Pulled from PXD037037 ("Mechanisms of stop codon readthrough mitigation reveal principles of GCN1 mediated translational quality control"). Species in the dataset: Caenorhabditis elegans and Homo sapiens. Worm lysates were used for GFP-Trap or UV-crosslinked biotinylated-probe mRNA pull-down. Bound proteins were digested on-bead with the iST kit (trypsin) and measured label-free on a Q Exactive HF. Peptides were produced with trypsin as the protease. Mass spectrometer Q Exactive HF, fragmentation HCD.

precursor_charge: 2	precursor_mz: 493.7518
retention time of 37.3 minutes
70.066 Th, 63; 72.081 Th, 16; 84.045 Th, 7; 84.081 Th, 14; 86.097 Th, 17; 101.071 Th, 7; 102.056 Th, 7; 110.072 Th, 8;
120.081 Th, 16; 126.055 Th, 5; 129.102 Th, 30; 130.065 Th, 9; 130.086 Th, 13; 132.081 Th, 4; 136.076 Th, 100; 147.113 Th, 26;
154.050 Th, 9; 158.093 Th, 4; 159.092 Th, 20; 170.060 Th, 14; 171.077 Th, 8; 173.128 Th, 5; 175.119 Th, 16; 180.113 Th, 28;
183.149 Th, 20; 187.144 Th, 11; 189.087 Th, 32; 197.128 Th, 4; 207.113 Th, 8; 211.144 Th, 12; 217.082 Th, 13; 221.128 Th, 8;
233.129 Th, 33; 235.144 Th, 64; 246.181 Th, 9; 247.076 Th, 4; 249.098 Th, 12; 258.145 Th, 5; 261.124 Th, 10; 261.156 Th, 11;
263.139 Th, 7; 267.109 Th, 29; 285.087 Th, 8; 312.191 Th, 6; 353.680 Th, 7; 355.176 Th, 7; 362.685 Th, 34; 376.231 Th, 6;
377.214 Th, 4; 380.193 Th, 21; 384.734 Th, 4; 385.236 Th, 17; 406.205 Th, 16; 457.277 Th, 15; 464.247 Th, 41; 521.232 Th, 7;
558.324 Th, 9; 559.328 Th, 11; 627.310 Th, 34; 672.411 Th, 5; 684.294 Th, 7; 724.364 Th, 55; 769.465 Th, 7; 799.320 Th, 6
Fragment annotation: 175.119 is y1 +R, 377.214 is y3 +TT, 464.247 is y4 +S, 627.310 is y5 +Y, 724.364 is y6 +P, 362.685 is y6++, 263.139 is b2 +YV, 158.093 is y1-NH3, 353.680 is y6-H2O++, 235.144 is a2, 171.077 is int. ST-H2O, 189.087 is int. ST, 197.128 is int. VP, 233.129 is int. PY-CO, 261.124 is int. PY, 70.066 is immonium P, 72.081 is immonium V, 136.076 is immonium Y
Matches:
1) YVPYSTTR | 99%
Calculated mass: 985.4869 Da; Error: +2.2 ppm; Share of listed intensity explained: 50%; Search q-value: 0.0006; Measured neutral mass: 985.489 Da; Residues whose order the peaks leave open: Y1-V2